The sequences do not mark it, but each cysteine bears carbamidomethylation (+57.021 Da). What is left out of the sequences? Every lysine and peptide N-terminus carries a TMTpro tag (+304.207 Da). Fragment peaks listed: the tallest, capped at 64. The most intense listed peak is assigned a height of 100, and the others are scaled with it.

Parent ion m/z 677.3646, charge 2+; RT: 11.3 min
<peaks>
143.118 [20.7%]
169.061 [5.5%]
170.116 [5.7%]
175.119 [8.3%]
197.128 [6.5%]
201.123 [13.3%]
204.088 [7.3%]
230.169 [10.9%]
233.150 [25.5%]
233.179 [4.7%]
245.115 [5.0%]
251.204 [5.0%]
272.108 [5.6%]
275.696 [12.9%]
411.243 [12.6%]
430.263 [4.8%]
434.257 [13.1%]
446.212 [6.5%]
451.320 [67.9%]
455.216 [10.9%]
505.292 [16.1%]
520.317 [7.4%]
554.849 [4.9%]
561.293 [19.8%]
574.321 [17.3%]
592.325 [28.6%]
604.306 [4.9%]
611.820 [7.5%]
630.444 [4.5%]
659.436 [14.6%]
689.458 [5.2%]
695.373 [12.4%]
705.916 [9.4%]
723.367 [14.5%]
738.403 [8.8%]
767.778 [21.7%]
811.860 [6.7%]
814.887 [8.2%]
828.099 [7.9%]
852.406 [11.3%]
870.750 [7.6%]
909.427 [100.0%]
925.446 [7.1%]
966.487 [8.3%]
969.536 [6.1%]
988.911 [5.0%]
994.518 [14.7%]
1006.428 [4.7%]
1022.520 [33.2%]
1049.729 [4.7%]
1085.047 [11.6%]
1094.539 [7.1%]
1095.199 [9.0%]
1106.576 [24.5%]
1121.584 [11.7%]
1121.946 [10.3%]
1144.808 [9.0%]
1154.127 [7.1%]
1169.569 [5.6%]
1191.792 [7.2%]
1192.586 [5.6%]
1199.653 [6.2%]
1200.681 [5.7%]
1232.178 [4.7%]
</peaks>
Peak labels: 233.150 is y2 +TI, 434.257 is b1 +E, 505.292 is b2 +A, 592.325 is b3 +S, 723.367 is b4 +M, 852.406 is b5 +E, 909.427 is b6 +G, 1022.520 is b7 +I, 1121.584 is b8 +V, 574.321 is b3-H2O, 695.373 is a4, 994.518 is a7
Plausible peptides:
1) EASMEGIVTI [0.99]
Mods: only the fixed ones; Molecular formula: C52[13C]7H101N11[15N]2O20S; Error: -2.6 ppm; Intensity explained: 37%; Cleavages seen: 8 of 9; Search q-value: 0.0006; Protein: Neural cell adhesion molecule 1 (NCAM1, P13591); Protein positions: 564-573; Taxon: Homo sapiens; Observed mass: 1352.715 Da; Specificity: one end was not made by the enzyme; Order not fixed by the main ion series: T9-I10

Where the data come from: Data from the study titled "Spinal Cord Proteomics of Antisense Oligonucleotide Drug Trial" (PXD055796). Sample species: Homo sapiens. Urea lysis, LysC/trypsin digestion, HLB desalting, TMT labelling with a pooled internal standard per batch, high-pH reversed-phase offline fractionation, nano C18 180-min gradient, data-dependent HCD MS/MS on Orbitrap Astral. Conditions of this sample: run type: fraction series; material: spinal cord tissue; extract: high-pH reversed-phase peptide fraction; fraction: 56. Peptides were generated by digestion with trypsin. Acquisition details: instrument Orbitrap Astral, fragmentation HCD.